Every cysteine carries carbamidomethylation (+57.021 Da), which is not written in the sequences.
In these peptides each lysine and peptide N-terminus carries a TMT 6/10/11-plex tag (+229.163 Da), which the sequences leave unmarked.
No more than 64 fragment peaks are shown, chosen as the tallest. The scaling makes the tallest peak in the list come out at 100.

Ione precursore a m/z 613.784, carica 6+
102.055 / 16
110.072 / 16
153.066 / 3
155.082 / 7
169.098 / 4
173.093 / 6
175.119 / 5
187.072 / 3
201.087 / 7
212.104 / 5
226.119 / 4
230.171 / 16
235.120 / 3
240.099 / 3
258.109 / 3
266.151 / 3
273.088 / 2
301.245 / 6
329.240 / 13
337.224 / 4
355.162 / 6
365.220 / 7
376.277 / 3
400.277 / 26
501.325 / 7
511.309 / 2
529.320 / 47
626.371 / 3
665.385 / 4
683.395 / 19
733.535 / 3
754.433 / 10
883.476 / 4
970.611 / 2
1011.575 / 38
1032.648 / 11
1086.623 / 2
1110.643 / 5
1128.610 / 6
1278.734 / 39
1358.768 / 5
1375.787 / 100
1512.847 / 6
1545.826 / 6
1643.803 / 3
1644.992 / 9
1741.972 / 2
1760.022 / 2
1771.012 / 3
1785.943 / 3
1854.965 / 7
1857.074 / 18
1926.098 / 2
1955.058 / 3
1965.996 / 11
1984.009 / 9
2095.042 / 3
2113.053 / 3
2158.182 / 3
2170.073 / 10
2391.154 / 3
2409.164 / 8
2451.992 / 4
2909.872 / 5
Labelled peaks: 175.119 = y1 | 1011.575 = y6 | 1110.643 = y7 | 1278.734 = y9 | 1375.787 = y10 | 1512.847 = y11 | 1785.943 = y14 | 329.240 = b1 | 400.277 = b2 | 529.320 = b3 | 626.371 = b4 | 683.395 = b5 | 754.433 = b6 | 883.476 = b7 | 1358.768 = y10-NH3 | 1854.965 = y15-H3PO4 | 1984.009 = y16-H3PO4 | 2113.053 = y17-H3PO4 | 2170.073 = y18-H3PO4 | 511.309 = b3-H2O | 665.385 = b5-H2O | 301.245 = a1 | 501.325 = a3 | 155.082 = internal PG | 169.098 = internal PA | 173.093 = internal AT | 187.072 = internal GE | 201.087 = internal AE | 226.119 = internal PGA | 235.120 = internal HP | 240.099 = internal GAE-H2O | 258.109 = internal GAE | 266.151 = internal PPA | 355.162 = internal AEPG | 365.220 = internal PPAV | 102.055 = imm E | 110.072 = imm H | 230.171 = cleaved tag
Rank 1: VAEPGAEATS(ph)STGEES(ph)GSEHPPAVPMHNKR [0.30] / VAEPGAEATSS(ph)TGEES(ph)GSEHPPAVPMHNKR [0.25] / VAEPGAEAT(ph)SSTGEES(ph)GSEHPPAVPMHNKR [0.20] / VAEPGAEATSST(ph)GEES(ph)GSEHPPAVPMHNKR [0.10]
Protein: Ribosomal RNA processing protein 1 homolog B (RRP1B, Q14684)
Species: Homo sapiens
Measured neutral mass: 3676.660 Da

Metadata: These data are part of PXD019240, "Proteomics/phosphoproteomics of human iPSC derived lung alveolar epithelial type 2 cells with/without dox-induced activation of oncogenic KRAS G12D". Taxonomy: Homo sapiens. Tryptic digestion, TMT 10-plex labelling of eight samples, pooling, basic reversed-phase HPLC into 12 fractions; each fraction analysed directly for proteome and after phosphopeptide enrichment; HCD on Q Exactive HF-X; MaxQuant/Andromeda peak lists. Sample details: strain: iPSC line with NKX2-1 GFP and SFTPC tdTomato reporters; material: iPSC-derived alveolar epithelial type 2 cells; genotype: doxycycline-inducible KRAS G12D in AAVS1; extract: phosphopeptide enrichment; tmt mix: doxycycline vs vehicle. Enzyme used for proteolysis: trypsin. Spectra from Q Exactive HF-X. Where isotope peaks gave a fragment's charge, it was converted to its singly charged m/z.